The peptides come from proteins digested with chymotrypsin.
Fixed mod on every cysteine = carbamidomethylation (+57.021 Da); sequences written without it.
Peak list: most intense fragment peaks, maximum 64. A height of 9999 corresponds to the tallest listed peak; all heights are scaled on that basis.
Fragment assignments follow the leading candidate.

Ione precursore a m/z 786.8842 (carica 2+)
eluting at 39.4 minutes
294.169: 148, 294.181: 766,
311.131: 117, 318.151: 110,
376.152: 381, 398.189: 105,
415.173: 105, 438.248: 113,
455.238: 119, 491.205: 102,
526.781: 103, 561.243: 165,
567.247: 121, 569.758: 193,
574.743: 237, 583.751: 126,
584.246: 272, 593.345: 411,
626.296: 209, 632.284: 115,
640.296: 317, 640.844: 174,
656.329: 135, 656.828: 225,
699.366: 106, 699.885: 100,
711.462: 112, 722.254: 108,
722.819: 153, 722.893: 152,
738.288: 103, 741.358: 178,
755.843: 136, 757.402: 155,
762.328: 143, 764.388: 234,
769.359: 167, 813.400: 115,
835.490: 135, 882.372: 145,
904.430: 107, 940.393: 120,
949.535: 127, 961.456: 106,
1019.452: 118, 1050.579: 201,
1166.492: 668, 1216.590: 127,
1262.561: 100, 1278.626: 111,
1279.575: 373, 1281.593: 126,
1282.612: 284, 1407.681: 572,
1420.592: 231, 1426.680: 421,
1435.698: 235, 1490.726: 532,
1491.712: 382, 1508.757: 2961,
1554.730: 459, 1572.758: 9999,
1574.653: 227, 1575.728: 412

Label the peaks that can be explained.
y2 = 294.18 | y4 = 593.35 | y6 = 835.49 | y7 = 949.54 | y8 = 1050.58 | y10 2+ = 656.83 | b3 = 376.15 | b6 = 738.29 | b9 = 1166.49 | b9 2+ = 583.75 | b10 = 1279.58 | b10 2+ = 640.30 | b11 = 1407.68 | b9-H2O 2+ = 574.74 | b10-NH3 = 1262.56 | precursor = 1572.76

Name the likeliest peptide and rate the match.
M[+15.9949]LDM[+15.9949]TNNKWIKF
Est. probability: 0.99
Could also be: nothing close

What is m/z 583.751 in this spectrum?
At m/z 583.751: b9 2+, corresponding to the first 9 residues (MLDMTNNKW), charge 2+.

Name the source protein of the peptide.
Serine/threonine-protein phosphatase BSU1 (BSU1, Q9LR78), residues 129 to 140; the same sequence is also encoded elsewhere (other genes: 2).

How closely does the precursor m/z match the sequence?
Calculated m/z: 786.8811; error: +4.0 ppm.

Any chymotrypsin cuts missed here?
The number of missed sites is 2: after L2 and W9.